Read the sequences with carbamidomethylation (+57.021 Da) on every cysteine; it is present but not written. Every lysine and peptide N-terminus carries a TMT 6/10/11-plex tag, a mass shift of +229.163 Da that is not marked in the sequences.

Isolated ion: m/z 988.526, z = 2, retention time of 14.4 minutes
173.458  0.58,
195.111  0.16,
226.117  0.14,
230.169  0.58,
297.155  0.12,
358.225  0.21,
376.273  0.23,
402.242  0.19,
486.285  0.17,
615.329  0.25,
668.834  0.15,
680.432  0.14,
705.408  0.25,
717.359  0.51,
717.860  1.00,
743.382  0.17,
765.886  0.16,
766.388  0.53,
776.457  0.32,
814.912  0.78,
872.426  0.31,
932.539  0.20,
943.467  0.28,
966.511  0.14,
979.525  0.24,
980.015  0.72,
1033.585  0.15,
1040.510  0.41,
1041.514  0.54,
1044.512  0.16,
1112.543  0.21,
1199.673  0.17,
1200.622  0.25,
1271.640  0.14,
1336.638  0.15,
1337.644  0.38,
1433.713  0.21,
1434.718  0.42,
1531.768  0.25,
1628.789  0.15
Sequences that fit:
1. QQEQEATGVATNNK | firm, 99%
Modified residues: only the fixed ones; Theoretical neutral mass: 1975.0376 Da; Bond coverage: 10 of 13; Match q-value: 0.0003; Neutral mass: 1975.037 Da; Residues whose order the peaks leave open: G8-V9, T11-N13
Explained peaks: 230.169 whole tag, 358.225 b1, 376.273 y1, 486.285 b2, 615.329 b3, 705.408 y4, 743.382 b4, 776.457 y5, 872.426 b5, 932.539 y7, 943.467 b6, 979.525 p-H2O^2, 980.015 p-NH3^2, 1033.585 y8, 1044.512 b7, 1200.622 b9, 1271.640 b10

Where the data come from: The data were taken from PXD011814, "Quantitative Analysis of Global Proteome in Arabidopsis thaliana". Organism: Arabidopsis thaliana. Sample conditions: material: seedling. Protease: trypsin. Recorded with HCD fragmentation (instrument: Q Exactive).